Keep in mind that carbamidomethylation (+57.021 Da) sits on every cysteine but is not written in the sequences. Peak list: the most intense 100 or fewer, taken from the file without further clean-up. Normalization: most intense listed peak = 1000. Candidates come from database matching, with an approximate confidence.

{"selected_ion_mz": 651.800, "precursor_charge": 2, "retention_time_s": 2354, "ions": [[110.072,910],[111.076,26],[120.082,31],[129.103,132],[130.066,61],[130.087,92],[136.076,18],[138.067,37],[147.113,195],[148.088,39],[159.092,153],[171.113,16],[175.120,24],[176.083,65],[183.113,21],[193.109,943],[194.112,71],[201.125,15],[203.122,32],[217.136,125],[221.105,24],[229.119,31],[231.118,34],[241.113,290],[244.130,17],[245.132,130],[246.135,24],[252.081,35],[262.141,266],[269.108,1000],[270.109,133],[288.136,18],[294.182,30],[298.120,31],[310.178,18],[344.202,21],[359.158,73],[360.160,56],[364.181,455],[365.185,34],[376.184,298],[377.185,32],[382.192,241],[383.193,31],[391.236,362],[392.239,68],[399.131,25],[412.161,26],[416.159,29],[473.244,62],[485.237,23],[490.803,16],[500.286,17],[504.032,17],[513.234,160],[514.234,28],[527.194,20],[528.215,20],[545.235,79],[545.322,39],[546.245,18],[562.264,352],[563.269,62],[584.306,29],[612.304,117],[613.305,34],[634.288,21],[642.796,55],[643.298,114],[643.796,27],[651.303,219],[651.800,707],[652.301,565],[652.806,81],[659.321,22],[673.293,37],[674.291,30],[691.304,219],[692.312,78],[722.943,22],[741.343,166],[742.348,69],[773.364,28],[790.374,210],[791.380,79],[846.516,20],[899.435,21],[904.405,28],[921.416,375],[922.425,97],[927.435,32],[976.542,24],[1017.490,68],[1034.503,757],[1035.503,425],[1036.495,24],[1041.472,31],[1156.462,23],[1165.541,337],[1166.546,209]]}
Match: HMLMVEWNDK
P(correct): 90%
Molecular formula: C57H87N15O16S2; Protein: Branched-chain-amino-acid aminotransferase, mitochondrial (BCAT2, O15382); Protein positions: 64-73; Organism: Homo sapiens; Measured neutral mass: 1301.585 Da; Residues the ladder does not order: none
Ions assigned:
| m/z | ion |
|---|---|
| 110.072 | H immonium |
| 111.076 | H immonium iso1 |
| 129.103 | y1-H2O |
| 130.087 | y1-NH3 |
| 147.113 | y1 |
| 159.092 | W immonium |
| 201.125 | int(VE-CO) |
| 203.122 | int(MV-CO) |
| 217.136 | int(ML-CO) |
| 229.119 | int(VE) |
| 231.118 | int(MV) |
| 241.113 | a2 |
| 244.130 | y2-H2O |
| 245.132 | int(ML) |
| 246.135 | int(ML) iso1 |
| 262.141 | y2 |
| 269.108 | b2 |
| 270.109 | b2 iso1 |
| 344.202 | int(LMV) |
| 359.158 | y3-NH3 |
| 360.160 | int(MVE) |
| 364.181 | b3-H2O |
| 365.185 | b3-H2O iso1 |
| 376.184 | y3 |
| 377.185 | y3 iso1 |
| 382.192 | b3 |
| 383.193 | b3 iso1 |
| 416.159 | int(WND) |
| 473.244 | int(LMVE) |
| 485.237 | a4 |
| 513.234 | b4 |
| 514.234 | b4 iso1 |
| 545.235 | y4-NH3 |
| 562.264 | y4 |
| 563.269 | y4 iso1 |
| 584.306 | a5 |
| 612.304 | b5 |
| 613.305 | b5 iso1 |
| 642.796 | precursor-H2O++ |
| 643.298 | precursor-NH3++ |
| 643.796 | precursor-NH3++ iso1 |
| 651.800 | precursor++ |
| 652.301 | precursor++ iso1 |
| 652.806 | precursor++ iso2 |
| 673.293 | y5-H2O |
| 674.291 | y5-H2O iso1 |
| 691.304 | y5 |
| 692.312 | y5 iso1 |
| 741.343 | b6 |
| 742.348 | b6 iso1 |
| 790.374 | y6 |
| 791.380 | y6 iso1 |
| 899.435 | a7 |
| 921.416 | y7 |
| 922.425 | y7 iso1 |
| 927.435 | b7 |
| 1034.503 | y8 |
| 1035.503 | y8 iso1 |
| 1041.472 | b8 |
| 1165.541 | y9 |
| 1166.546 | y9 iso1 |

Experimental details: Sample origin: Homo sapiens. Which fragmentation method? HCD.